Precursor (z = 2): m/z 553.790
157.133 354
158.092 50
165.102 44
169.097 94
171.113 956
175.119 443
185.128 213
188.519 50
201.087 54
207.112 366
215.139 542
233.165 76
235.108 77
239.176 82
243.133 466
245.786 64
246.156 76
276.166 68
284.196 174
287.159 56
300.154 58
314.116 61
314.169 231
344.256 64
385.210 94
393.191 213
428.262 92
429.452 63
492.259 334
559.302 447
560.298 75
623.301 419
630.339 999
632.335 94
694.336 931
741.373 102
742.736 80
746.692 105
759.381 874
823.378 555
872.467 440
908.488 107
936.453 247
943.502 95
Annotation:
| m/z | ion |
|---|---|
| 158.092 | y1-NH3 |
| 171.113 | b2 |
| 175.119 | y1 |
| 246.156 | y2 |
| 284.196 | b3 |
| 314.169 | internal ALE |
| 630.339 | y6-CH4SO |
| 694.336 | y6 |
| 759.381 | y7-CH4SO |
| 823.378 | y7 |
| 872.467 | y8-CH4SO |
| 936.453 | y8 |
| 943.502 | y9-CH4SO |
Rank 1: VALECM[+15.9949]VVAR [high]
PTMs: oxidation on M6
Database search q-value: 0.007

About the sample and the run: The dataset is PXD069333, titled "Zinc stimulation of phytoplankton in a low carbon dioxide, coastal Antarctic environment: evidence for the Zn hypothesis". The digesting enzyme was trypsin. MS used: Orbitrap Fusion.